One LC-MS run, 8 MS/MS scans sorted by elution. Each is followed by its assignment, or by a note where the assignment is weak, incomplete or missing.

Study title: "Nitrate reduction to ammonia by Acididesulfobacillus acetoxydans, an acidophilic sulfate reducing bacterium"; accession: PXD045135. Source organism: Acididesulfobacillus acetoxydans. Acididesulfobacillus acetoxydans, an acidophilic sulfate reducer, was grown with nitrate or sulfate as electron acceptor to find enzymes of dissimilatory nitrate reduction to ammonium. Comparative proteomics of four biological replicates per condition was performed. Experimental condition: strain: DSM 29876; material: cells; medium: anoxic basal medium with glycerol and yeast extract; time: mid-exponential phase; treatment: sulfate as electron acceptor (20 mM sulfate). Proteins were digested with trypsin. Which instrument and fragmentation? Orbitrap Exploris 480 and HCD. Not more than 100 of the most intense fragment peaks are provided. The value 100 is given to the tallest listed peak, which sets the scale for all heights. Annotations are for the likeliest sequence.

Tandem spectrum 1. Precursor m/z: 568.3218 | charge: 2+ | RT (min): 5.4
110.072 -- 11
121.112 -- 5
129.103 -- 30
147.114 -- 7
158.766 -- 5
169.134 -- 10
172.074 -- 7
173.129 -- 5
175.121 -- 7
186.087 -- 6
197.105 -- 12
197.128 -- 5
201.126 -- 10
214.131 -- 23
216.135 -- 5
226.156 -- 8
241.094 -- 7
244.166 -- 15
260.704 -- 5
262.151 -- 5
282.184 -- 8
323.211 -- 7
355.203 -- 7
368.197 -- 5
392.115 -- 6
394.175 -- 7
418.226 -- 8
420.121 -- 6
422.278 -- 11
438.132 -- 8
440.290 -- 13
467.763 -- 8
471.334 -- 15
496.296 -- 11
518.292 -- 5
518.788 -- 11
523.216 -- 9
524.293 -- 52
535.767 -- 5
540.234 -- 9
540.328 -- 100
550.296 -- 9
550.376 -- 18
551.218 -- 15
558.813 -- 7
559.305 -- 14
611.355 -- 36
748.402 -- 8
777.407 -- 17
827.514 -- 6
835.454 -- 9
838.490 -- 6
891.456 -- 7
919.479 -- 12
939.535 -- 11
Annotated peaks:
147.114,y(1)
244.166,y(2)
611.355,y(6)
748.402,y(7)
835.454,y(8)
418.226,y(8)²⁺
467.763,y(9)²⁺
518.292,y(10)²⁺
201.126,b(2)
524.293,b(5)
891.456,b(9)
129.103,y(1)-H2O
226.156,y(2)-H2O
282.184,b(3)-H2O
173.129,a(2)
496.296,a(5)
558.813,p-H2O²⁺
559.305,p-NH3²⁺
368.197,internal-PAQA
110.072,imm(H)
Top hit: VTVSHPAQAPK with an M+1 precursor
Conf.: almost certain
Chemical formula: C50H83N15O15; Source protein: G5 domain protein (DEACI_3473, A0A8S0WI00); Residues: 90-100; Order not shown by the fragments: P6-A9

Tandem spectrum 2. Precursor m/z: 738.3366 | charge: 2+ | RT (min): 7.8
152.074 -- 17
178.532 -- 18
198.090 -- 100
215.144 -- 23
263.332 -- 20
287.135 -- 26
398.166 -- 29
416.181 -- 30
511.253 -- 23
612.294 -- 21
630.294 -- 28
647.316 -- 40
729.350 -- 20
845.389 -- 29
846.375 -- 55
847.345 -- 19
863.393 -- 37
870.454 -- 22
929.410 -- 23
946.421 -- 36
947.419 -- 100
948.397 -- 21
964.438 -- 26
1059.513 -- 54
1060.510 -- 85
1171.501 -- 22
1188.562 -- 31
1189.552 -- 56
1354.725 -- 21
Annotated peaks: -
Top hit: unassigned

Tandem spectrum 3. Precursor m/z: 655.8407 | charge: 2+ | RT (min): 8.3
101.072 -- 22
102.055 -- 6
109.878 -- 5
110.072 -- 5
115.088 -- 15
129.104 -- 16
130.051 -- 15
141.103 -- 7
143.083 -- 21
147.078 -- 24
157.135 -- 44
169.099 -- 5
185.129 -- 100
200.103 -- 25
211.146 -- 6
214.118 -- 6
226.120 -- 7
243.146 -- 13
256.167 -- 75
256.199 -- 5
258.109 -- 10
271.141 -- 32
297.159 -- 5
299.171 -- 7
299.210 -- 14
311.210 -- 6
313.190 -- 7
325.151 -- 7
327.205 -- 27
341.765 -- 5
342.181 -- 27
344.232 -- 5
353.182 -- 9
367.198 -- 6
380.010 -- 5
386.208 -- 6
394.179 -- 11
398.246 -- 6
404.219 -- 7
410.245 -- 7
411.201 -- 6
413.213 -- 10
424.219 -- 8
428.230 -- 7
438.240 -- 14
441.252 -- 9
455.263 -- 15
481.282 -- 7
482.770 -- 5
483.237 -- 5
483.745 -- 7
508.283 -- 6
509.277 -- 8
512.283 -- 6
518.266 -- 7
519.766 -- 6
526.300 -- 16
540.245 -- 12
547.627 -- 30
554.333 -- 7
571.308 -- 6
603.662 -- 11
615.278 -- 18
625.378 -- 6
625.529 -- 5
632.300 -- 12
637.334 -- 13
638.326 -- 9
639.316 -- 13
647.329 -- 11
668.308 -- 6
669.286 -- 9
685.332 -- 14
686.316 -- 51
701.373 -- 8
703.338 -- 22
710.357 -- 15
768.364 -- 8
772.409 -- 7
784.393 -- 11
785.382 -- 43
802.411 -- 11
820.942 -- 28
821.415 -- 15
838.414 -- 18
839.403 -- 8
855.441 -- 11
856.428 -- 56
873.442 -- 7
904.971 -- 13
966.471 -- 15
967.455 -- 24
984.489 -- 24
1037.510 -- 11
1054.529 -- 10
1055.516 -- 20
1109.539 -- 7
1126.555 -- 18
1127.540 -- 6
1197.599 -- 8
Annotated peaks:
147.078,y(1)
404.219,y(3)
518.266,y(4)
615.278,y(5)
686.316,y(6)
785.382,y(7)
856.428,y(8)
984.489,y(9)
1055.516,y(10)
1126.555,y(11)
1197.599,y(12)
185.129,b(2)
256.167,b(3)
327.205,b(4)
455.263,b(5)
526.300,b(6)
625.378,b(7)
130.051,y(1)-NH3
258.109,y(2)-H2O
386.208,y(3)-H2O
668.308,y(6)-H2O
669.286,y(6)-NH3
768.364,y(7)-NH3
838.414,y(8)-H2O
839.403,y(8)-NH3
966.471,y(9)-H2O
967.455,y(9)-NH3
483.745,y(9)-H2O²⁺
1037.510,y(10)-H2O
1109.539,y(11)-NH3
438.240,b(5)-NH3
508.283,b(6)-H2O
509.277,b(6)-NH3
157.135,a(2)
299.210,a(4)
647.329,p-NH3²⁺
115.088,internal-AA-CO
143.083,internal-AA
200.103,internal-AQ
214.118,internal-AAA
243.146,internal-NK
271.141,internal-AAQ
299.171,internal-QAV
342.181,internal-AAAQ
411.201,internal-AN(-17.03)NK
101.072,imm(Q)
102.055,imm(E)
Top hit: LAAAQAVAN(-17.03)NKEQ
Conf.: about even
Next best: LAAAQAVANN(-17.03)KEQ [less likely]

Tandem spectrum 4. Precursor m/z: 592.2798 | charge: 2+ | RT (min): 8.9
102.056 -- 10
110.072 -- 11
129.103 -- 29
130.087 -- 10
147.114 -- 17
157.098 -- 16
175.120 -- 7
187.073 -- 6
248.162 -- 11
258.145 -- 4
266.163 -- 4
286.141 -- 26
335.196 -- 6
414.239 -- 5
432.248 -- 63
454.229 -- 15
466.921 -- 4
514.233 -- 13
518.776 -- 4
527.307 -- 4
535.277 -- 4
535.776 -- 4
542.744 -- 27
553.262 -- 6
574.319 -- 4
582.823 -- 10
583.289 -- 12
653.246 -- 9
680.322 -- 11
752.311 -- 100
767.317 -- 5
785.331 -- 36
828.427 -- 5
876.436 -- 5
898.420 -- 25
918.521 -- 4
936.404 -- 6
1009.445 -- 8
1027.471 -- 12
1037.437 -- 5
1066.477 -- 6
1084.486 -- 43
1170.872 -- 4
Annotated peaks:
147.114,y(1)
248.162,y(2)
335.196,y(3)
432.248,y(4)
785.331,y(7)
898.420,y(8)
1027.471,y(9)
514.233,y(9)²⁺
1084.486,y(10)
542.744,y(10)²⁺
157.098,b(2)
286.141,b(3)
752.311,b(7)
936.404,b(9)
1037.437,b(10)
130.087,y(1)-NH3
414.239,y(4)-H2O
767.317,y(7)-H2O
1009.445,y(9)-H2O
1066.477,y(10)-H2O
129.103,a(2)
258.145,a(3)
187.073,internal-GE
102.056,imm(E)
Top hit: VGEISEDPSTK + a sodium ion in place of a proton (+21.982 Da) (site open)
Conf.: highly likely
Source protein: CoB--CoM heterodisulfide reductase iron-sulfur subunit A 2 (DEACI_0456, A0A8S0XUX4); Residues: 314-324

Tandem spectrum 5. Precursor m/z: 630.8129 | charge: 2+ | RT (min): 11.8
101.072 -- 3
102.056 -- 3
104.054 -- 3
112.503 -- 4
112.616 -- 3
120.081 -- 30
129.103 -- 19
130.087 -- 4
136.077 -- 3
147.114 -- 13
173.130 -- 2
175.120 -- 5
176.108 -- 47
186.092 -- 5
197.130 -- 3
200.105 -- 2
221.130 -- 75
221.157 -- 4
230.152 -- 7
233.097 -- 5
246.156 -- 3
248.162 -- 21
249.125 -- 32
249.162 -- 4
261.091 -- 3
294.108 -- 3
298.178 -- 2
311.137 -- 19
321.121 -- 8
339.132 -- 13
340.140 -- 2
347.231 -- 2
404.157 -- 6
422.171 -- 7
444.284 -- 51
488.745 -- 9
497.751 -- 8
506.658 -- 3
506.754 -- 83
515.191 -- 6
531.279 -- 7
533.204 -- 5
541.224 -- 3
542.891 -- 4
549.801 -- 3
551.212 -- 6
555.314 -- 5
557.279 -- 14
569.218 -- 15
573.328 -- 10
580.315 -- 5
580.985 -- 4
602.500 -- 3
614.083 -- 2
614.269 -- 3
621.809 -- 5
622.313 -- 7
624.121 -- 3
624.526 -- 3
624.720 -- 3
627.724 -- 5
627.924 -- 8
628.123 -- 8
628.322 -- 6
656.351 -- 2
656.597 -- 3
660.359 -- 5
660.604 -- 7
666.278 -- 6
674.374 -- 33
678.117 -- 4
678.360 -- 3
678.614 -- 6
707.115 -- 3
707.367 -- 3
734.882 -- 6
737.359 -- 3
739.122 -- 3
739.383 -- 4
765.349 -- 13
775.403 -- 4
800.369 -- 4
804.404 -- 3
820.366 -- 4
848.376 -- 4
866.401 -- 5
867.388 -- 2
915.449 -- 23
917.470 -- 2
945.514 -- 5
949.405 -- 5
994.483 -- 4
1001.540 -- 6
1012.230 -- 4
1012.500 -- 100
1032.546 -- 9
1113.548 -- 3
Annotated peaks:
147.114,y(1)
248.162,y(2)
347.231,y(3)
444.284,y(4)
573.328,y(5)
674.374,y(6)
915.449,y(9)
1012.500,y(10)
506.754,y(10)²⁺
1113.548,y(11)
557.279,y(11)²⁺
249.125,b(2)
129.103,y(1)-H2O
130.087,y(1)-NH3
230.152,y(2)-H2O
555.314,y(5)-H2O
994.483,y(10)-H2O
497.751,y(10)-H2O²⁺
221.130,a(2)
621.809,p-H2O²⁺
197.130,internal-PV
298.178,internal-PVT
339.132,internal-PN(-17.03)GS
102.056,imm(E)
120.081,imm(F)
622.313,p-H2O²⁺ iso1
Top hit: FTPN(-17.03)GSTEPVTK
Conf.: more likely than not

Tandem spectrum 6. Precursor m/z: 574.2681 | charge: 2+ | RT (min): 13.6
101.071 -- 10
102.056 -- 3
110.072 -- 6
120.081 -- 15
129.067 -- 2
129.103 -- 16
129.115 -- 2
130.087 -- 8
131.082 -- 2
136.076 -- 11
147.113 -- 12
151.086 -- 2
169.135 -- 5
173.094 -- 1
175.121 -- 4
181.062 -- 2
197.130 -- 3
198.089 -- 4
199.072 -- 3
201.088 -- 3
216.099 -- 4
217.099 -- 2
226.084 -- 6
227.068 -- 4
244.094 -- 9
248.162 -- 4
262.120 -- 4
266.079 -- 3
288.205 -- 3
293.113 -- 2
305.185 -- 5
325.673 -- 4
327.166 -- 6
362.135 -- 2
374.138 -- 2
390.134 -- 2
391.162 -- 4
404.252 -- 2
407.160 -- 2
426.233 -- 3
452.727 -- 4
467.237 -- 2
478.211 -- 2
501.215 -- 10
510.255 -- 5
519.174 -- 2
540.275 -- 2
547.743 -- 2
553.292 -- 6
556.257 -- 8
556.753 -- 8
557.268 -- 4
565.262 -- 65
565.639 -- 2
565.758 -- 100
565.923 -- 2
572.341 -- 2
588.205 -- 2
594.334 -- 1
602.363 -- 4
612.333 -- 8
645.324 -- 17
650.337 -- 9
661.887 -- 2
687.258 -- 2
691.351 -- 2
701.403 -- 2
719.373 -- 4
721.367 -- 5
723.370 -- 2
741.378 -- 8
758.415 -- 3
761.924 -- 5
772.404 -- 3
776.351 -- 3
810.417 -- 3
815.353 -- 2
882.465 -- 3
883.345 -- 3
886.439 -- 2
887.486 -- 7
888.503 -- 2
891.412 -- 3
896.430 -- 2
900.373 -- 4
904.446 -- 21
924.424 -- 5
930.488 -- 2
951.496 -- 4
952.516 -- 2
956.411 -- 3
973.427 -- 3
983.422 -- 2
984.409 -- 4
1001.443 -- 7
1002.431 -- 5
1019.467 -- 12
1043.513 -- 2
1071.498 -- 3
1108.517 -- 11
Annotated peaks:
147.113,y(1)
248.162,y(2)
305.185,y(3)
404.252,y(4)
741.378,y(7)
904.446,y(8)
452.727,y(8)²⁺
1019.467,y(9)
244.094,b(2)
407.160,b(3)
900.373,b(8)
129.103,y(1)-H2O
130.087,y(1)-NH3
572.341,y(6)-H2O
723.370,y(7)-H2O
886.439,y(8)-H2O
1001.443,y(9)-H2O
1002.431,y(9)-NH3
226.084,b(2)-H2O
227.068,b(2)-NH3
390.134,b(3)-NH3
883.345,b(8)-NH3
983.422,b(9)-H2O
984.409,b(9)-NH3
101.071,a(1)
216.099,a(2)
565.262,p-H2O²⁺
565.758,p-NH3²⁺
136.076,imm(Y)
Top hit: QDYESVVGTK and a sodium ion in place of a proton (+21.982 Da), position not fixed by the fragments
Conf.: highly likely
Source protein: Sulfate adenylyltransferase (sat, A0A8S0WL52); Residues: 64-73

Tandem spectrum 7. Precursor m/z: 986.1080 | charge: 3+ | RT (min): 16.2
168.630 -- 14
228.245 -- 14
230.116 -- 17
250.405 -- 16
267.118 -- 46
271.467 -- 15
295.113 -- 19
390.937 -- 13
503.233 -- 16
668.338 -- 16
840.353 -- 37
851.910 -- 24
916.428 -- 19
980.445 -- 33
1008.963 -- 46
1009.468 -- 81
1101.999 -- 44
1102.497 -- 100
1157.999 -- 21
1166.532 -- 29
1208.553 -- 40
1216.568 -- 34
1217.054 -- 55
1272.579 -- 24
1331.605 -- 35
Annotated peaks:
840.353,y(8)
1208.553,y(12)
980.445,y(20)²⁺
1008.963,y(21)²⁺
1101.999,y(22)²⁺
1166.532,y(23)²⁺
1217.054,y(24)²⁺
1331.605,y(26)²⁺
295.113,b(2)
1157.999,y(23)-NH3²⁺
1272.579,y(25)-NH3²⁺
267.118,a(2)
230.116,internal-TQ
1009.468,y(21)²⁺ iso1
1102.497,y(22)²⁺ iso1
Top hit: MYTQTQ(+0.98)WGEEGGPGPKPAAEPGGDDSHR
Conf.: about even
Next best: MYTQTQWGEEGGPGPKPAAEPGGDDSHR with an M+1 precursor [less likely]

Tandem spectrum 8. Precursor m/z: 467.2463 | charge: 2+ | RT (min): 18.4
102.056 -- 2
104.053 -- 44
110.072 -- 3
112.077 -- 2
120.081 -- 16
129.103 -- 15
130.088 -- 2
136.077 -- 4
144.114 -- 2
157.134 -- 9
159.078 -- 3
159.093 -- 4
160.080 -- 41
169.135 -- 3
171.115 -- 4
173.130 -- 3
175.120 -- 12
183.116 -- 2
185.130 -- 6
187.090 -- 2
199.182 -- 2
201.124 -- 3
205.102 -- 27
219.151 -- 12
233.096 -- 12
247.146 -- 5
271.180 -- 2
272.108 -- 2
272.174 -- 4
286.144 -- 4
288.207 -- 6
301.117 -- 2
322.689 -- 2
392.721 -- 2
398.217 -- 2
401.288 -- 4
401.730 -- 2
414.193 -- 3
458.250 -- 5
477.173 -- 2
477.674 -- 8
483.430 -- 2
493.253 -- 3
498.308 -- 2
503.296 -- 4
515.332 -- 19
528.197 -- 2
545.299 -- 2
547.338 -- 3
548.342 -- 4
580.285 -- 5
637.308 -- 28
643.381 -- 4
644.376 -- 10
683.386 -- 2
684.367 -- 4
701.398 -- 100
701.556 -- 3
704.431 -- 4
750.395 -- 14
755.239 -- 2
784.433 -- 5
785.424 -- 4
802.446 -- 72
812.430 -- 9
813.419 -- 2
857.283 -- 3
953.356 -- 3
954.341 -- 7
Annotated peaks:
175.120,y(1)
288.207,y(2)
401.288,y(3)
515.332,y(4)
644.376,y(5)
322.689,y(5)²⁺
701.398,y(6)
802.446,y(7)
401.730,y(7)²⁺
233.096,b(2)
271.180,y(2)-NH3
498.308,y(4)-NH3
683.386,y(6)-H2O
684.367,y(6)-NH3
784.433,y(7)-H2O
785.424,y(7)-NH3
392.721,y(7)-H2O²⁺
272.108,b(3)-H2O
205.102,a(2)
159.078,internal-TG
301.117,internal-GEN
102.056,imm(E)
104.053,imm(M)
Top hit: MTGENLLR
Conf.: almost certain
Chemical formula: C38H68N12O13S; Source protein: Small ribosomal subunit protein uS4 (rpsD, A0A8S0XVB0); Residues: 88-95; Order not shown by the fragments: none